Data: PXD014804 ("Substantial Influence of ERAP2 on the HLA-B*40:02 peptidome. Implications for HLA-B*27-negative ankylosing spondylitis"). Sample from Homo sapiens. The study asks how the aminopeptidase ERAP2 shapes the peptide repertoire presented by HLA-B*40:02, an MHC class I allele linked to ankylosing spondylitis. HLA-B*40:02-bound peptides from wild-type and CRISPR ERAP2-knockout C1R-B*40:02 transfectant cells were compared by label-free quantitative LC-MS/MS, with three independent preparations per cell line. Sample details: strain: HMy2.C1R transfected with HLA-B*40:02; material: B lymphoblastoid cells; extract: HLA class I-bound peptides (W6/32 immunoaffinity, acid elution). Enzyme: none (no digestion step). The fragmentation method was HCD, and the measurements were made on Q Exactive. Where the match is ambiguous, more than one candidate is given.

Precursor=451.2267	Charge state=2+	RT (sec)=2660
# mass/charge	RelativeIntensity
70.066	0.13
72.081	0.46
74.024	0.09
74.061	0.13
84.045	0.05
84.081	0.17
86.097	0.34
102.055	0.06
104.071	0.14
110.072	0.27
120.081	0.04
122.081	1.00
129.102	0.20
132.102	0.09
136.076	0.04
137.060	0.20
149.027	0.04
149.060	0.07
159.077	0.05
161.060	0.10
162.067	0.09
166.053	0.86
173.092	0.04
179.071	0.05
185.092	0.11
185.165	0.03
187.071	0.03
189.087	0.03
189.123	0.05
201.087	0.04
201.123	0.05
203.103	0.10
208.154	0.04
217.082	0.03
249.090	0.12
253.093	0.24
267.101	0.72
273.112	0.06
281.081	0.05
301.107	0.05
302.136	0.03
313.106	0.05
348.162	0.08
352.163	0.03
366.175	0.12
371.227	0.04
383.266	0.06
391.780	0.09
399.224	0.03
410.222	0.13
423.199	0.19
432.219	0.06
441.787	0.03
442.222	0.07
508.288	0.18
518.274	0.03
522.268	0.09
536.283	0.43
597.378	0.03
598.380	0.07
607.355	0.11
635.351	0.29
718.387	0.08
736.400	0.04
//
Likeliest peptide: DGLHLVTM[Oxidation]
Match confidence: 0.80
Other contenders: something else (confidence 0.20)
Precursor neutral mass: 900.439 Da
Fragment matches: y1 (166.053), y2 (267.101), b4 (423.199), b5 (536.283), b6 (635.351), b7 (736.400), y1-CH4SO (102.055), y2-CH4SO (203.103), y2-H2O (249.090), y3-H2O (348.162), b5-H2O (518.274), b7-H2O (718.387), a5 (508.288), a6 (607.355), parent-H2O++ (442.222), int(VT) (201.123), imm. V (72.081), imm. T (74.061), imm. L/I (86.097), imm. H (110.072)